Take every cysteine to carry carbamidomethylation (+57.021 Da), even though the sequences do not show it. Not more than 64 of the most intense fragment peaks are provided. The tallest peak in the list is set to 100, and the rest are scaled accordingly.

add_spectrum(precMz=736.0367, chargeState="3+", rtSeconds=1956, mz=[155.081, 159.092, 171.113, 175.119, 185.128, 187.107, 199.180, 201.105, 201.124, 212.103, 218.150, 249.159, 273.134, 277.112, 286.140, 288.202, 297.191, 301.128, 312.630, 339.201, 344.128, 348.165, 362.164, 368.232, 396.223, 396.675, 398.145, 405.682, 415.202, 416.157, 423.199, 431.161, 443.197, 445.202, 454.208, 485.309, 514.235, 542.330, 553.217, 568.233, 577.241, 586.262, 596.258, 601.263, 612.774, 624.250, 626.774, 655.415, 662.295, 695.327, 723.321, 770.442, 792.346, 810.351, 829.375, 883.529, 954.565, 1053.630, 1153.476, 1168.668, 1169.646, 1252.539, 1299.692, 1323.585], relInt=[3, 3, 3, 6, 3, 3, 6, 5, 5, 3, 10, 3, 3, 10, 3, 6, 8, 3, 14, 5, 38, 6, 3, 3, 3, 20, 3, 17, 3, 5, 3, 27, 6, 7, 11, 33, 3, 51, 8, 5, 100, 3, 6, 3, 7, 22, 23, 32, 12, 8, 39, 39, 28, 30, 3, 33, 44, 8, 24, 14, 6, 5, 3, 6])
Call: HYDHAVSPMDVALDIGPGLAK
Confidence: 0.99
Alternative assignments: none found
Chemical formula: C98H152N26O30S
Error: -0.3 ppm
Intensity explained: 92%
Precursor neutral mass: 2205.088 Da
Order taken from the database: H1-Y2, P17-L19, A20-K21
Peaks accounted for: 577.24 [b10++]; 542.33 [y6+]; 954.57 [y10+]; 723.32 [b6+]; 770.44 [y8+]; 344.13 [PMD internal]; 883.53 [y9+]; 485.31 [y5+]; 655.42 [y7+]; 810.35 [b7+]; 792.35 [b7-H2O+]; 431.16 [SPMD internal]; 1153.48 [b10+]; 626.77 [b11++]; 624.25 [b5+]; 396.68 [b7-H2O++]; 405.68 [b7++]; 1168.67 [y12+]; 312.63 [b5++]; 662.30 [b12++]; 454.21 [b8++]; 277.11 [b4++]; 218.15 [y2+]; 553.22 [b4+]; 1053.63 [y11+]; 695.33 [a6+]; 445.20 [b8-H2O++]; 443.20 [PMDV internal]; 596.26 [a5+]; 1323.59 [b12+]; 416.16 [b3+]; 568.23 [b10-H2O++]; 1252.54 [b11+]; 339.20 [PGLA internal]; 201.12 [y2-NH3+]; 301.13 [b2+]; 212.10 [GPG internal]; 398.15 [b3-H2O+]; 286.14 [DVA internal]; 1299.69 [y13+]; 423.20 [DHAV internal]; 362.16 [b6++]; 514.24 [PMDVA internal]; 185.13 [AL internal]; 155.08 [GP internal]; 415.20 [VSPM internal]; 273.13 [a2+]; 187.11 [VS internal]; 171.11 [AV internal]

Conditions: Proteins were cut into peptides with trypsin. Fragment spectra were generated by HCD and measured on Q Exactive.